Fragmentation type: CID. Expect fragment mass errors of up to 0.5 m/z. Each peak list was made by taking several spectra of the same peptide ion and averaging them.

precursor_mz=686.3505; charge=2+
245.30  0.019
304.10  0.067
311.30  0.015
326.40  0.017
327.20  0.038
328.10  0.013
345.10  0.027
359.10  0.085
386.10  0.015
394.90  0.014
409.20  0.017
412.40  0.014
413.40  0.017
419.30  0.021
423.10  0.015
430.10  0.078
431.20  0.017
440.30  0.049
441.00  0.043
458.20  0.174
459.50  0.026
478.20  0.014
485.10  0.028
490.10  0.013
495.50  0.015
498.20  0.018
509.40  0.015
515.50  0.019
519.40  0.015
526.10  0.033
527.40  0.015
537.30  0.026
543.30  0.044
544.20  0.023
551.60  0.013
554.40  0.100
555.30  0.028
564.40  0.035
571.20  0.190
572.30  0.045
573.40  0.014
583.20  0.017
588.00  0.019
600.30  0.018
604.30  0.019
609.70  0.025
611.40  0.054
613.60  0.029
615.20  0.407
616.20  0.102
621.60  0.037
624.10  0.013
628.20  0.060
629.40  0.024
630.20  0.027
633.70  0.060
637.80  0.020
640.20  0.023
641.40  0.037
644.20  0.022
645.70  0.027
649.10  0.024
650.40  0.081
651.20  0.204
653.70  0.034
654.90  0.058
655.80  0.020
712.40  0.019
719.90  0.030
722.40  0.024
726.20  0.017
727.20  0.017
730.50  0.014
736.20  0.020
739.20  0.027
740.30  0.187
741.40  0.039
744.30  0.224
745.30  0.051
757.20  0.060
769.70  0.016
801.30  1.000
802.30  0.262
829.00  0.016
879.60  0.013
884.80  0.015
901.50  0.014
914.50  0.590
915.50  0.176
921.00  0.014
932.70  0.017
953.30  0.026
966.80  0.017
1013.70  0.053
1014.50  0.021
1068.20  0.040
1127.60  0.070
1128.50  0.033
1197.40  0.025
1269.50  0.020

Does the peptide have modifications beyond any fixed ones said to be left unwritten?
No, there is none to report.

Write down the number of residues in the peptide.
The peptide is 12 residues long.

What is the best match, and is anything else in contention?
  IMNVIGEPVDER (high, 99%)

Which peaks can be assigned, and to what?
- y2, 304.10
- b3, 359.10
- y3, 419.30
- a4, 430.10
- b4-H2O, 440.30
- b4, 458.20
- a5, 543.30
- b5-NH3, 554.40
- b5-NH3 isotope, 555.30
- y10++, 564.40
- b5, 571.20
- b5 isotope, 572.30
- b6-NH3, 611.40
- y5, 615.20
- y5 isotope, 616.20
- b6, 628.20
- b7-H2O, 739.20
- b7-NH3, 740.30
- b7-NH3 isotope, 741.40
- y6, 744.30
- y6 isotope, 745.30
- b7, 757.20
- y7, 801.30
- y7 isotope, 802.30
- y8, 914.50
- y8 isotope, 915.50
- y10, 1127.60
- y10 isotope, 1128.50
- b11, 1197.40

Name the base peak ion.
It is y7 at m/z 801.30: the last 7 residues (GEPVDER), charge 1+.

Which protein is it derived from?
ATP synthase subunit beta, mitochondrial (atp2, P22068), residues 141 to 152.

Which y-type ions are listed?
y2, y3, y5, y6, y7, y8 and y10.

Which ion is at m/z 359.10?
m/z 359.10 corresponds to b3, i.e. the first 3 residues (IMN), charge 1+.